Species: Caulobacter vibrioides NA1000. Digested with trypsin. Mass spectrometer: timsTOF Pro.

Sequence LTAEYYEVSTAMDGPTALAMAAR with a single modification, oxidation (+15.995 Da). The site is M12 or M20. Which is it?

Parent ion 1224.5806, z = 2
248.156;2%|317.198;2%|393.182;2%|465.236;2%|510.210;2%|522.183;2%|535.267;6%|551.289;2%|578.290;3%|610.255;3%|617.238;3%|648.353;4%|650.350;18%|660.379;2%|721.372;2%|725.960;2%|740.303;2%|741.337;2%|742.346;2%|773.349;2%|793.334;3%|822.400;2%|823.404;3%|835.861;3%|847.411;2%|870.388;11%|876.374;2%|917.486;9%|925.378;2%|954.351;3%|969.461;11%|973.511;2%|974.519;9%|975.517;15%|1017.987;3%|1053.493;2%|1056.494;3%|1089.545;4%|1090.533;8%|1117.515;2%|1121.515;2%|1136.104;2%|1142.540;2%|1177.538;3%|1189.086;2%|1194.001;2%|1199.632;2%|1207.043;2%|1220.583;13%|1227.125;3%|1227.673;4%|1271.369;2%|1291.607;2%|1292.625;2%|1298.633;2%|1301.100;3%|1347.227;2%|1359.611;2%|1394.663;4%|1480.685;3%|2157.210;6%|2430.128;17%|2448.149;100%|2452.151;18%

The modification lies on M20, hence LTAEYYEVSTAMDGPTALAM[Oxidation]AAR. For y5+ at 535.267, y9+ at 917.486 and y10+ at 974.519, M20 gives a match and placement on M12 gives none.

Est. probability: 99%
Annotated peaks:
2448.149  p+
1220.583  y12+
870.388  b7+
969.461  b8+
917.486  y9+
974.519  y10+
535.267  y5+
648.353  y6+
1089.545  y11+
1056.494  b9+
578.290  b5+
1291.607  y13+
1359.611  b12+
741.337  b6+
317.198  y3+
1117.515  y21++